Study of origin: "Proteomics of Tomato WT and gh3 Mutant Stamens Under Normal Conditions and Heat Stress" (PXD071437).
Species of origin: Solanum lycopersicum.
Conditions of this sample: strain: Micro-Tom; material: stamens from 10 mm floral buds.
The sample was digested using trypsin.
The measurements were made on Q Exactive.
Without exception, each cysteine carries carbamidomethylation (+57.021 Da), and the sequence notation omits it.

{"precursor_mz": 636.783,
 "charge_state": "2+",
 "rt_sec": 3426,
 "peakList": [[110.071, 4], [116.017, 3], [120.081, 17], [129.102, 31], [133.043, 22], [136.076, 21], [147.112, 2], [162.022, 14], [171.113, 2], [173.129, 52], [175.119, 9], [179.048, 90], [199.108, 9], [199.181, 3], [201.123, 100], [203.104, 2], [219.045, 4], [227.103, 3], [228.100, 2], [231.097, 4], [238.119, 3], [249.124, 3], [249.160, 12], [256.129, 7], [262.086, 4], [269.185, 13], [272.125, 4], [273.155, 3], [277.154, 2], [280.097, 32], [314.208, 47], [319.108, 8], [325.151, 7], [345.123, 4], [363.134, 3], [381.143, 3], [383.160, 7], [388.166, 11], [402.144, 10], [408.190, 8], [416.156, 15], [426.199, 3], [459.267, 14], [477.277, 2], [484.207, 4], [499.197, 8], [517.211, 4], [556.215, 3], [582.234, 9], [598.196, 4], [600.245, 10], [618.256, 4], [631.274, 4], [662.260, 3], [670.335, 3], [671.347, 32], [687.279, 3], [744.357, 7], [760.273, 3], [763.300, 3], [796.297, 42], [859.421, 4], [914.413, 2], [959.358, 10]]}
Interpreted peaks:
133.043 → imm. C(cam)
136.076 → imm. Y
171.113 → int. PT-CO
173.129 → a2
179.048 → y1
199.108 → int. PT
201.123 → b2
203.104 → int. TT
238.119 → int. PTG-H2O
249.160 → int. IY-CO
256.129 → int. PTG
262.086 → y2-H2O
277.154 → int. IY
280.097 → y2
314.208 → b3
319.108 → int. TGC
363.134 → y3-H2O
381.143 → y3
517.211 → int. PTGCT
598.196 → y5
618.256 → int. PTGCTT
796.297 → y7
959.358 → y8
Shortlist:
* SLIYPTGCTTC: very high
Elemental formula: C53H85N13O19S2
Monoisotopic mass: 1271.5526 Da
Bonds covered: 7 of 10
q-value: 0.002
Neutral mass: 1271.551 Da